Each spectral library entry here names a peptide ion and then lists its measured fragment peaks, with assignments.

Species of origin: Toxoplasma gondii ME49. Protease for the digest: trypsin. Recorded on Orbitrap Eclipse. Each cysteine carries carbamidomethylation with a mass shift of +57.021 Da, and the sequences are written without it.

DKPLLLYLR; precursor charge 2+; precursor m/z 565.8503
84.080   4% Imm-K-NH3 / 86.096   14% Imm-L/I / 86.101   2% / 110.071   4% / 120.081   6%
126.225   3% / 129.102   31% / 130.086   3% / 135.712   3% / 136.075   6% Imm-Y
143.117   4% / 147.113   3% / 175.119   8% y1 / 183.149   10% int PL-CO / 184.108   4%
185.165   4% / 190.401   3% / 209.092   9% / 210.243   3% / 211.143   9% int PL
226.118   21% b2-H2O / 244.131   4% b2 / 324.227   5% int PLL / 395.767   4% y6(2+) / 437.321   4%
444.290   19% y7(2+) / 451.266   4% y3 / 513.810   5% / 593.310   4% / 677.436   26% y5
788.419   4% / 790.519   14% y6 / 887.572   100% y7 / 948.545   4% / 960.506   5%
Estimated probability: 99%

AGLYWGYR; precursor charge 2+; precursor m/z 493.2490
84.044   5% / 84.080   13% / 86.096   100% Imm-L/I / 88.039   2% / 101.071   5% a2
102.055   5% / 110.071   9% / 120.081   15% / 129.065   4% b2 / 129.102   22%
130.086   4% / 136.075   27% Imm-Y / 141.293   2% / 143.118   7% int GL-CO / 145.098   2%
147.112   9% / 157.096   2% / 157.133   9% / 158.092   4% y1-NH3 / 159.092   4% Imm-W
169.133   3% / 171.114   3% int GL / 175.119   15% y1 / 185.128   5% / 185.165   4%
187.108   3% / 191.080   3% / 197.128   6% / 201.123   4% / 203.102   3%
203.122   3% / 217.133   5% / 226.118   3% / 228.133   5% / 242.150   13% b3
245.128   6% / 249.160   6% / 252.099   2% / 255.143   3% / 261.156   8%
263.109   4% / 263.139   21% / 322.154   5% int YW-CO / 344.199   3% / 346.179   6%
350.149   3% int YW / 377.215   4% / 378.180   3% y3-NH3 / 395.204   23% y3 / 431.259   4%
448.216   3% / 474.230   3% / 532.294   4% / 560.305   5% / 564.259   7% y4-NH3
581.283   65% y4 / 594.373   3% / 673.376   3% / 725.372   4% / 744.347   63% y5
820.455   3% / 822.420   4% / 857.430   4% y6 / 914.452   13% y7
Estimated probability: 99%

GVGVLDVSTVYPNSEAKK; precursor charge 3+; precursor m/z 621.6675
120.081   17% / 129.092   6% / 129.102   100% a2 / 136.076   15% Imm-Y / 147.114   4% y1
157.097   31% b2 / 172.071   10% / 175.120   5% / 187.108   8% int VS / 201.123   6% int TV
214.119   23% b3 / 215.103   4% int DV / 229.118   10% int LD / 258.182   4% y2-NH3 / 264.582   4%
270.146   6% / 275.208   5% y2 / 285.193   19% a4 / 313.186   5% b4 / 319.140   6%
328.186   12% int VLD / 371.191   6% / 385.213   9% / 386.207   5% / 387.214   9% y7(2+)
428.177   6% int PNSE / 468.746   6% y8(2+) / 480.243   5% / 569.313   7% / 589.310   18%
597.322   5% / 612.318   9% y11(2+) / 613.335   6% / 613.532   11% / 614.920   5%
618.134   15% / 618.333   22% / 618.532   23% / 627.314   9% int PNSEAK / 662.347   5%
676.349   20% / 709.378   6% b8-H2O / 719.364   7% y13(2+) / 748.478   8% / 749.476   10%
759.386   5% / 773.418   82% y7 / 775.903   16% y14(2+) / 776.416   8% / 777.391   31%
790.380   10% / 845.447   5% y16-NH3(2+) / 853.952   7% y16(2+) / 854.464   8% / 924.467   20%
936.481   70% y8 / 1035.548   32% y9 / 1036.537   11% / 1136.598   22% y10 / 1223.630   50% y11
1322.700   8% y12 / 1437.718   6% y13 / 1438.752   6% / 1550.808   5% y14
Estimated probability: 99%

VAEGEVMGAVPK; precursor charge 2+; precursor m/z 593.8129
86.096   39% / 86.101   7% / 97.518   7% / 101.071   8% / 102.055   18% Imm-E
110.071   16% / 120.081   21% / 129.102   29% y1-H2O / 130.086   20% y1-NH3 / 136.075   15%
143.118   54% a2 / 147.113   28% y1 / 171.113   67% b2 / 173.128   14% / 175.120   19%
185.165   43% / 201.086   19% int AE / 201.123   11% / 244.166   100% y2 / 286.140   19% int GEV
300.156   15% b3 / 343.234   14% y3 / 377.019   15% / 410.100   14% / 471.293   29% y5
602.337   46% y6 / 644.305   14% / 674.283   25% / 701.405   25% y7 / 745.325   18%
765.371   17% / 773.345   25% b8 / 887.468   75% y9 / 893.444   15% / 974.486   52%
1016.512   47% y10 / 1075.476   15% / 1087.557   43% y11
Estimated probability: 99%

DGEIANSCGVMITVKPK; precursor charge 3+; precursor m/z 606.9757
102.055   23% Imm-E / 104.052   7% Imm-M / 111.091   5% / 127.050   9% / 129.102   38% y1-H2O
130.050   11% / 136.075   6% / 141.066   7% / 145.061   18% a2 / 173.056   43% b2
173.383   6% / 185.129   14% int IA / 186.087   15% int AN / 187.071   17% int GE / 197.128   13% int IT-H2O
202.082   11% int NS / 210.025   15% / 215.139   10% int IT / 226.155   14% y2-H2O / 228.170   10% int VK
241.997   10% / 244.166   64% y2 / 245.132   9% int MI / 248.069   8% int SC / 273.120   8% int ANS
274.103   15% a3 / 279.134   21% / 284.088   19% b3-H2O / 302.099   100% b3 / 317.127   7% int CGV
372.262   39% y3 / 415.186   7% b4 / 427.239   17% / 536.323   7% / 544.224   8%
557.789   14% / 566.817   11% y10(2+) / 572.223   9% / 572.378   53% y5 / 589.239   7%
589.339   8% / 610.339   12% y11(2+) / 610.835   14% y11(2+) 13C / 659.353   9% / 667.849   14%
685.466   29% y6 / 694.354   10% y13-NH3(2+) / 702.872   35% y13(2+) / 759.913   15% / 816.502   63% y7
904.447   9% / 915.570   11% y8 / 972.591   43% y9 / 1132.624   14% y10 / 1133.628   20%
1219.661   12% y11 / 1220.661   19% / 1367.054   8%
Estimated probability: 99%